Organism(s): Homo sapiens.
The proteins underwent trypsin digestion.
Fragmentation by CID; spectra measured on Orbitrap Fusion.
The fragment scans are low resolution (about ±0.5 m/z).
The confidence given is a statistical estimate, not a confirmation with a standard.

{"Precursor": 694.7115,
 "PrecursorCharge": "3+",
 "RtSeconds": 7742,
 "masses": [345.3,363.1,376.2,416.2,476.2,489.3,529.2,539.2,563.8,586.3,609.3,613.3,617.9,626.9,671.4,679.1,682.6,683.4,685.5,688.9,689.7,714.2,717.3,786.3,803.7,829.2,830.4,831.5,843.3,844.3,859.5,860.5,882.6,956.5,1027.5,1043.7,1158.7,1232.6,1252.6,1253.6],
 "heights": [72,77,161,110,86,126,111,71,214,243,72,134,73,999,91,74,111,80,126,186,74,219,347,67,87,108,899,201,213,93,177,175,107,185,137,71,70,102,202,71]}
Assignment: [+229.1629]-GGLEMLPQALETHLTSR, probability 0.99
PTMs: a TMT 6/10/11-plex tag on the N-terminus | Formula: C87[13C]4H153N24[15N]O28S | Mass error: -0.7 ppm | Matched intensity: 67% | Cleavages seen: 10 of 16 | Protein: Protoporphyrinogen oxidase (PPOX, P50336) | Species: Homo sapiens | Precursor neutral mass: 2081.113 Da | Order not fixed by the main ion series: G1-E4, P7-Q8, T15-R17
Labelled peaks: y3 = 363.1, y4 = 476.2, b9^2 = 563.8, b4 = 586.3, y5 = 613.3, y11-H2O^2 = 617.9, y11^2 = 626.9, p-H2O^3 = 688.9, y6 = 714.2, b5 = 717.3, b6 = 830.4, b6 13C = 831.5, y7 = 843.3, y7 13C = 844.3, y8 = 956.5, y9 = 1027.5, y11 = 1252.6, y11 13C = 1253.6